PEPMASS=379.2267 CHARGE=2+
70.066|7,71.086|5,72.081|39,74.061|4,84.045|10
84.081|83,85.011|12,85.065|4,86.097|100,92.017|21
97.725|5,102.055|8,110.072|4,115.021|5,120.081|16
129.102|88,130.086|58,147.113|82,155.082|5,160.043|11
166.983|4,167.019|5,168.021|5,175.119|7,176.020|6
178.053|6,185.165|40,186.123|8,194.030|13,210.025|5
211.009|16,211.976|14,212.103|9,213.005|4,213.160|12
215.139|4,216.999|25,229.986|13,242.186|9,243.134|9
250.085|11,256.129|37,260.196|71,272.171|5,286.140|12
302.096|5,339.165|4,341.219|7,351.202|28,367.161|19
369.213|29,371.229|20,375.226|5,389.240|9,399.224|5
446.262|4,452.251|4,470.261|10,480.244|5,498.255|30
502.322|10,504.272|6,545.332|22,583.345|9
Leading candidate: TGPLELK - 0.45; alternatively TGPIELK - 0.45
The sequence fits with Ile and with Leu.
Matched peaks (best match):
147.113,y1
260.196,y2
389.240,y3
502.322,y4
256.129,b3
369.213,b4
498.255,b5
129.102,y1-H2O
130.086,y1-NH3
242.186,y2-H2O
371.229,y3-H2O
351.202,b4-H2O
480.244,b5-H2O
74.061,a1
341.219,a4
470.261,a5
155.082,internal GP
215.139,internal LE-CO
243.134,internal LE
70.066,immonium P
84.045,immonium E-H2O
84.081,immonium K-NH3
86.097,immonium L/I
102.055,immonium E

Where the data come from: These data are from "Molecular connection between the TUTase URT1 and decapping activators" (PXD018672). Sampled organism(s): Arabidopsis thaliana. Proteins were subjected to digestion with trypsin.